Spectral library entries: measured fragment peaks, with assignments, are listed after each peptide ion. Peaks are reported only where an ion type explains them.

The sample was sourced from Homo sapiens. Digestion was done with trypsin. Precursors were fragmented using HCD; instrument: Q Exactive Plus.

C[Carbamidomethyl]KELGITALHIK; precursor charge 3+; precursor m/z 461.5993
102.055 5 imm. E
110.071 50 imm. H
129.102 57 y(1)-H2O
130.086 14 y(1)-NH3
133.043 25 a(1)
145.097 24 internal TA-CO
147.113 30 y(1)
173.092 17 internal TA
223.155 16 internal LH-CO
251.150 44 internal LH
260.197 18 y(2)
289.132 16 b(2)
322.186 27 internal ALH
332.708 5 y(6)-H2O(2+)
341.714 33 y(6)(2+)
364.236 6 internal LHI
397.255 36 y(3)
418.174 6 b(3)
423.234 33 internal TALH
455.594 11 precursor-H2O(3+)
510.338 43 y(4)
570.273 8 b(5)-H2O
571.256 12 b(5)-NH3
581.378 66 y(5)
588.281 82 b(5)
682.424 100 y(6)
701.363 24 b(6)
Confidence: 98%